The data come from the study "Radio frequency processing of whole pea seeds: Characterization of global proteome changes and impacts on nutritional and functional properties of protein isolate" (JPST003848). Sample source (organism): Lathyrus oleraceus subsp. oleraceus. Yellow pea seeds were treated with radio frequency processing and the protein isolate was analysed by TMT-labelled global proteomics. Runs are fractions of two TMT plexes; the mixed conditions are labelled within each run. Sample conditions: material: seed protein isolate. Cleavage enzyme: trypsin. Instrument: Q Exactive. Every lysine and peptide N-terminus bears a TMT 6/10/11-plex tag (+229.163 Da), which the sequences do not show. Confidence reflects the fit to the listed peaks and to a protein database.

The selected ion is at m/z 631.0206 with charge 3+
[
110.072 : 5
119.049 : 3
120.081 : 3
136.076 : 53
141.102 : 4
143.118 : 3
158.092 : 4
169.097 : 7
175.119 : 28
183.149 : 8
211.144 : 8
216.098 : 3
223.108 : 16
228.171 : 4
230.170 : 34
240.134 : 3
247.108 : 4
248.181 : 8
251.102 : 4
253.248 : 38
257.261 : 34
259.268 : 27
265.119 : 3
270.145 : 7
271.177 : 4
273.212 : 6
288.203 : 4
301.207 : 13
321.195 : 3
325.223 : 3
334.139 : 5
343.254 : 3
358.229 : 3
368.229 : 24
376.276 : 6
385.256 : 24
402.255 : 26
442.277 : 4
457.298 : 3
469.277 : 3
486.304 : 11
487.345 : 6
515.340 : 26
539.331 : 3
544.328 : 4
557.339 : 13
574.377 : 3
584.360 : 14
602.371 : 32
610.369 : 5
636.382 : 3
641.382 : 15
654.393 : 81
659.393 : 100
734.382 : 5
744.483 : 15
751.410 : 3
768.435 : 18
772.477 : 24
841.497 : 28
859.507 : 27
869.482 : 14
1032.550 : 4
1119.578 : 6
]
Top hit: ATLSGISYTNPATPLR (confidence 99%)
Modified residues: only the fixed ones | Formula: C81[13C]4H140N21[15N]O26 | Calculated monoisotopic mass: 1890.0414 Da | Matched intensity: 81% | Backbone bonds with an ion: 15 of 15 | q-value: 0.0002 | From protein: Monocopper oxidase-like protein sku5 (KIW84_042154, A0A9D4XCA5) | Protein positions: 388-403 | Organism: Pisum sativum | Observed mass: 1890.040 Da | Stretches of unproven order: none
Assignments: 136.08 is immonium Y, 141.10 is PA-CO internal, 158.09 is y1-NH3, 169.10 is PA internal, 175.12 is y1, 183.15 is PL-CO internal, 211.14 is PL internal, 216.10 is TN internal, 223.11 is SY-CO internal, 230.17 is whole tag, 247.11 is YT-H2O internal, 251.10 is SY internal, 265.12 is YT internal, 270.15 is PAT internal, 271.18 is y2-NH3, 273.21 is a1, 288.20 is y2, 301.21 is b1, 368.23 is y3-NH3, 385.26 is y3, 402.26 is b2, 469.28 is y4-NH3, 486.30 is y4, 487.35 is a3, 515.34 is b3, 539.33 is y5-H2O, 557.34 is y5, 574.38 is a4, 584.36 is b4-H2O, 602.37 is b4, 636.38 is y6-H2O, 641.38 is b5-H2O, 654.39 is y6, 659.39 is b5, 744.48 is a6, 751.41 is y7-NH3, 768.44 is y7, 772.48 is b6, 841.50 is b7-H2O, 859.51 is b7, 869.48 is y8, 1032.55 is y9, 1119.58 is y10